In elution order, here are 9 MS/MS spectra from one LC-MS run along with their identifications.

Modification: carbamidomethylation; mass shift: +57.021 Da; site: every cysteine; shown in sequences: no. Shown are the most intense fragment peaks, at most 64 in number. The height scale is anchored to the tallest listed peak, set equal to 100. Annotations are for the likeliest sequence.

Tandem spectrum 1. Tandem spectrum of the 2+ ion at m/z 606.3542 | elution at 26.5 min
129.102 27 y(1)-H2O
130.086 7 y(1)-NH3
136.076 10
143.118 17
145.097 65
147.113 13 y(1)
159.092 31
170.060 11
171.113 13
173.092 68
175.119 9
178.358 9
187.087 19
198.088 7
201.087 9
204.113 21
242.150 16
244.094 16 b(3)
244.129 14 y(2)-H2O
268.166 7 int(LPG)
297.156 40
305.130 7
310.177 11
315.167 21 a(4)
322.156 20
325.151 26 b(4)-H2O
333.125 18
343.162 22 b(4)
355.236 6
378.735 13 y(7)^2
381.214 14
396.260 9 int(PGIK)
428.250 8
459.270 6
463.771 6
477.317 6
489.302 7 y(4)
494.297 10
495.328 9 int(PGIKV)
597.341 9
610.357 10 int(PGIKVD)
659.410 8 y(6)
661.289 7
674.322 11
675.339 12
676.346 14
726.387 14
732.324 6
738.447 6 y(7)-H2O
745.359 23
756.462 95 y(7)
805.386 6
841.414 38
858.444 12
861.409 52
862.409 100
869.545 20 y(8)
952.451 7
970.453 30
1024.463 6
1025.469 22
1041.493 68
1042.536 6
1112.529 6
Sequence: EGGVLPGIKVDK, very strong, 99%
Chemical formula: C54H94N14O17 | Bonds covered: 6 of 11 | Order taken from the database: E1-G3, G7-I8, K9-D11
Probable second peptide in the scan: TAAEDTMLAYK/2 at m/z 607.29, with b(2) = 173.092, y(2) = 310.177, y(3) = 381.214, y(4) = 494.297, y(6) = 726.387, y(7) = 841.414, y(8) = 970.453, y(9) = 1041.493, y(10) = 1112.529

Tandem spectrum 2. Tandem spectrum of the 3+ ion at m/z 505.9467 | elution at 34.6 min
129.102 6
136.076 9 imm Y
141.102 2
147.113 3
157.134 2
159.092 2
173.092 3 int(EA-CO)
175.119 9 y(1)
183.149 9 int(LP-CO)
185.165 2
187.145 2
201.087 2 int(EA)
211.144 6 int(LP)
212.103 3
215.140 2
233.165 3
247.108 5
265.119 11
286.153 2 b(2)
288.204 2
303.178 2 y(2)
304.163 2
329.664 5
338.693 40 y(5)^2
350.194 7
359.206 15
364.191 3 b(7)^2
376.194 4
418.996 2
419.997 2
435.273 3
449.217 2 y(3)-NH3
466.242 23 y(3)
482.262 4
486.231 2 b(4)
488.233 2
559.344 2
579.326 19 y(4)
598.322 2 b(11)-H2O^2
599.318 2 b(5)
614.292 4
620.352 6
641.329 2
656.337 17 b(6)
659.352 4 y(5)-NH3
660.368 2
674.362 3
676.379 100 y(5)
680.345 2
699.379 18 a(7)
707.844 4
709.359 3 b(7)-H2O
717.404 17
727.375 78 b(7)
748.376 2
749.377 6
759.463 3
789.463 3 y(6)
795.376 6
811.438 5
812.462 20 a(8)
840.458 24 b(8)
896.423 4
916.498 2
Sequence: EREALGALPLYQR, very strong, 99%
Chemical formula: C67H110N20O20 | Bonds covered: 10 of 12 | Order taken from the database: E1-R2, E3-A4

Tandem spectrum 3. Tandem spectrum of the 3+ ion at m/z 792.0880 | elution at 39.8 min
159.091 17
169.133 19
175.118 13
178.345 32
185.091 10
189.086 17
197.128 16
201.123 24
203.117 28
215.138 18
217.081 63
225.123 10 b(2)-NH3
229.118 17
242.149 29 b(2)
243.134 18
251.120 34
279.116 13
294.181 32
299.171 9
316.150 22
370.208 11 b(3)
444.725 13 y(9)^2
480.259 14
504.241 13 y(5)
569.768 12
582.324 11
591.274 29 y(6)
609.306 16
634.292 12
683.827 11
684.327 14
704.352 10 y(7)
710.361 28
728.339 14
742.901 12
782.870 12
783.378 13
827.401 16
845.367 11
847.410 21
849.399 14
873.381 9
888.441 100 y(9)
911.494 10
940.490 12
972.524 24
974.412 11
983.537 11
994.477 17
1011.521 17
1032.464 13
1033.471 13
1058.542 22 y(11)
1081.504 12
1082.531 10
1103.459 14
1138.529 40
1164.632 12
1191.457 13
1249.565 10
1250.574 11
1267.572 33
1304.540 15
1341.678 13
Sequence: LQQVQQGHGNLLGIPSLSGGNEK, strong, 90%
Chemical formula: C101H168N32O34 | Bonds covered: 7 of 22 | Order taken from the database: L1-Q2, V4-L12, G13-I14, P15-S16, G19-K23
Probable second peptide in the scan: TDVEGSFHTEWFK/2 at m/z 791.87, with b(2) = 217.081, y(2) = 294.181, b(3) = 316.150, y(3) = 480.259, y(4) = 609.306, y(6) = 847.410, y(7) = 994.477, y(8) = 1081.504, b(10) = 1103.459, y(9) = 1138.529, y(10) = 1267.572

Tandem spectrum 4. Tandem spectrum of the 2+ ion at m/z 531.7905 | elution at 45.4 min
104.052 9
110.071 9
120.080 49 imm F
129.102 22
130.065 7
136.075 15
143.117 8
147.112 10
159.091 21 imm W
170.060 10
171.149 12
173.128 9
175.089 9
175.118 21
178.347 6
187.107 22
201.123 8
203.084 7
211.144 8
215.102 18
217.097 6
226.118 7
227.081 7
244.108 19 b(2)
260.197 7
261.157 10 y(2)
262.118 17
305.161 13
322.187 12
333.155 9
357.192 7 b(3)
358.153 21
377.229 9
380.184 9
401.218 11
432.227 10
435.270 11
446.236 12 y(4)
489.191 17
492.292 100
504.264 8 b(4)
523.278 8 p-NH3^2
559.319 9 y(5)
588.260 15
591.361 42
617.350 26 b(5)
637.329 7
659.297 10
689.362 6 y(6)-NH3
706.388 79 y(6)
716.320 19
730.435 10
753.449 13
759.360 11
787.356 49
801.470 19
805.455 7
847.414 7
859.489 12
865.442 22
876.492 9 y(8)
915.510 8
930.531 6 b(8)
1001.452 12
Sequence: WGLFIANKN, very strong, 99%
Chemical formula: C51H75N13O12 | Bonds covered: 7 of 8 | Order taken from the database: A6-N7
Probable second peptide in the scan: GYHMVAGAVDVGLFR/3 at m/z 531.27, with y(1) = 175.118, y(2) = 322.187, b(3) = 358.153, y(3) = 435.270, b(4) = 489.191, y(4) = 492.292, b(5) = 588.260, y(5) = 591.361, b(6) = 659.297, b(7) = 716.320, b(8) = 787.356, y(7) = 805.455, b(10) = 1001.452

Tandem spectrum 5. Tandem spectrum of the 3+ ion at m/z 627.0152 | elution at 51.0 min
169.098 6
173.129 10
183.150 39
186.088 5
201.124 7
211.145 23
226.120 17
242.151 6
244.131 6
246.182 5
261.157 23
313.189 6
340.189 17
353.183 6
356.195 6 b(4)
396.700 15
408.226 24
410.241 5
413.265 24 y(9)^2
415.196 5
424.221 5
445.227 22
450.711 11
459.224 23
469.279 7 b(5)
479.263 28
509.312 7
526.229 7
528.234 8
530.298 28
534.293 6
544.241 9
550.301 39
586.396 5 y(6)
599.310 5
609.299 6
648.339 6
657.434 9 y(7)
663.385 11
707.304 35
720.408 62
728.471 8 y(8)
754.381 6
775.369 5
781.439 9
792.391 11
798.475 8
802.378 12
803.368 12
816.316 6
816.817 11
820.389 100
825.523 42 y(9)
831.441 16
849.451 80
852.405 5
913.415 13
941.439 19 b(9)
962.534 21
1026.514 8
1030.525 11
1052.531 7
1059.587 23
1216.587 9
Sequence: VGQAIENNDLPAAGLVLGK, strong, 90%
Chemical formula: C82H139N23O27 | Bonds covered: 7 of 18 | Order taken from the database: V1-A4, E6-D9, G14-K19
Probable second peptide in the scan: GDNKEYLPIEGLAAFNK/3 at m/z 626.99, with y(2) = 261.157, y(3) = 408.226, b(4) = 415.196, y(4) = 479.263, b(5) = 544.241, y(5) = 550.301, y(6) = 663.385, b(6) = 707.304, y(7) = 720.408, b(7) = 820.389, y(8) = 849.451, y(9) = 962.534, b(9) = 1030.525, y(10) = 1059.587, b(11) = 1216.587

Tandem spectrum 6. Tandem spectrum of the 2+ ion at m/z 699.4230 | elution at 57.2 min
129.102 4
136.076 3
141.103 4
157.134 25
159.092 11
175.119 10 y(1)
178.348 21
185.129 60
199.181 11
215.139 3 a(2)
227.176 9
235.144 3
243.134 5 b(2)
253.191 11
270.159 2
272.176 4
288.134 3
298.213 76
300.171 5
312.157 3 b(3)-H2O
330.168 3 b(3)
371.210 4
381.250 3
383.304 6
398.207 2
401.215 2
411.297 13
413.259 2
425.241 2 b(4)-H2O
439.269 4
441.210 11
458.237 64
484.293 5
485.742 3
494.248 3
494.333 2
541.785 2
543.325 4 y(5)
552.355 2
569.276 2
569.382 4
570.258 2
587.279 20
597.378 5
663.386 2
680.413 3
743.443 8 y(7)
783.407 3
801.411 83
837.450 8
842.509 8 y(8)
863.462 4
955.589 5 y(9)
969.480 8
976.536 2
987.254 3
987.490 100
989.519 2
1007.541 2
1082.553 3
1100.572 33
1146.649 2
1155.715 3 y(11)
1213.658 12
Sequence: IESILVSLPLSAR, strong, 90%
Chemical formula: C63H112N16O19 | Bonds covered: 7 of 12 | Order taken from the database: I1-E2, S7-L8, P9-A12
Probable second peptide in the scan: AILLWTLEPGER/2 at m/z 699.39, with b(2) = 185.129, b(3) = 298.213, b(4) = 411.297, y(4) = 458.237, y(5) = 587.279, b(5) = 597.378, y(7) = 801.411, y(8) = 987.490, y(9) = 1100.572, y(10) = 1213.658

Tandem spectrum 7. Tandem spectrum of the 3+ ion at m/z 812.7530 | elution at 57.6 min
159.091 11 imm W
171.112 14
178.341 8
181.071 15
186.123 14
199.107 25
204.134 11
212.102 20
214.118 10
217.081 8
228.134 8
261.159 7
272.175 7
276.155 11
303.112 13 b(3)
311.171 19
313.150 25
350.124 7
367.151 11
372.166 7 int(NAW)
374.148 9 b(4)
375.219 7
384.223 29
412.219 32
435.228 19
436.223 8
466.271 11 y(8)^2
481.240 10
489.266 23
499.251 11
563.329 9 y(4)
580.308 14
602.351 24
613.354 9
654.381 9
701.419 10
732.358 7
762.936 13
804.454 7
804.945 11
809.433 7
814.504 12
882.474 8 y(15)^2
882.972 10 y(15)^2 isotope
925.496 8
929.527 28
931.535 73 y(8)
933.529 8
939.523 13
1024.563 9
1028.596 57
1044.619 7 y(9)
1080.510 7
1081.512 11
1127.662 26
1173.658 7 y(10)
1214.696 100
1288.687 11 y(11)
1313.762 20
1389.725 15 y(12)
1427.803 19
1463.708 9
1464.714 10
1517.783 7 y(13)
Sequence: GMNAWLFVQTDEIPSAIKPYR, very strong, 99%
Chemical formula: C112H170N28O31S | Bonds covered: 10 of 20 | Order taken from the database: G1-N3, W5-L6, F7-V8, P14-I17, K18-R21

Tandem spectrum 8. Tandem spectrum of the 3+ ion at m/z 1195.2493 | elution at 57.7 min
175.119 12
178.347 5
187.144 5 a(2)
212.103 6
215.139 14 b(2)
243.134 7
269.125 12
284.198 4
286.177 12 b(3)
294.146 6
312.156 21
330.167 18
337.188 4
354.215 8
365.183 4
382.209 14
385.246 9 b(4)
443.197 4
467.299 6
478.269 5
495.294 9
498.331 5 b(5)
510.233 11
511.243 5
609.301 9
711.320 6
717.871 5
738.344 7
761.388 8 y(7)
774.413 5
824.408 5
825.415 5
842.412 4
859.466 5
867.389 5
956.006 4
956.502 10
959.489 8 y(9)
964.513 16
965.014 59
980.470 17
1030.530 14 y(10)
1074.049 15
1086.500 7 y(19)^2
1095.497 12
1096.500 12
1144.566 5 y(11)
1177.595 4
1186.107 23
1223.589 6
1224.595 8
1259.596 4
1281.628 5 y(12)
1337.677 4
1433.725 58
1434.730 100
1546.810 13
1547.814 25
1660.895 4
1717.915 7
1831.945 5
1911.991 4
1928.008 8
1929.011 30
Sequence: TIAVIVLDGWGESAPDQYNCIHNAPTPAMDSLK, strong, 90%
Chemical formula: C157H243N41O51S2 | Bonds covered: 10 of 32 | Order taken from the database: T1-I2, V6-A14, P15-I21, P25-T26, P27-K33
Probable second peptide in the scan: EISMPNGLLPLKDIEEVGYDR/2 at m/z 1194.61, with y(1) = 175.119, b(2) = 243.134, b(3) = 330.167, y(4) = 510.233, y(5) = 609.301, y(6) = 738.344, b(8) = 842.412, y(7) = 867.389, y(8) = 980.470, y(9) = 1095.497, y(10) = 1223.589, y(12) = 1433.725, y(13) = 1546.810, y(17) = 1928.008

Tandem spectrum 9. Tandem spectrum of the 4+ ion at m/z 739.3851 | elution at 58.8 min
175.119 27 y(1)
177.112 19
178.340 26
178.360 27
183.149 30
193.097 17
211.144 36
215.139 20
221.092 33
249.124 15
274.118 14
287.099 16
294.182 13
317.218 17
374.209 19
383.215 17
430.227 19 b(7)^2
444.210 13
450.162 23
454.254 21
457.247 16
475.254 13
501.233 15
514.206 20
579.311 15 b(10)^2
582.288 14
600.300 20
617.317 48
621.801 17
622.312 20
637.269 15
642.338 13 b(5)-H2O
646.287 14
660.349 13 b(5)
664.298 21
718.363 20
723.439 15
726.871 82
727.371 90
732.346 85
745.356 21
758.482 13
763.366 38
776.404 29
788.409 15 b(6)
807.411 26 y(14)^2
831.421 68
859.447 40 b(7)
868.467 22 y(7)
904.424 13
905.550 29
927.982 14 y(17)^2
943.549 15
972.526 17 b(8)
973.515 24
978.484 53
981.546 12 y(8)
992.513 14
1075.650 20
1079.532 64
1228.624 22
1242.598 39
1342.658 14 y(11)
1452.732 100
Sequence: ERVFQQALQGAIGTLNSCLSNELHLR, strong, 90%
Chemical formula: C126H208N40O40S | Bonds covered: 11 of 25 | Order taken from the database: E1-Q5, A11-I12, G13-L15, N16-C18, S20-L25

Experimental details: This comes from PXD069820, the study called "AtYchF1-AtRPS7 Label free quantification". Organism(s): Arabidopsis thaliana. Label-free proteomics of Arabidopsis seedlings overexpressing AtYchF1 or AtRPS7 in their respective knockdown mutant backgrounds. Lines expressing interaction-deficient mutant forms are included to assess the functional significance of the YchF1–RPS7 interaction, with Columbia wild type as a control. Sample conditions: material: whole seedlings; time: 11 days old. The digest was prepared with trypsin. The mass spectrometer used was Orbitrap Fusion Lumos, with HCD as the fragmentation method.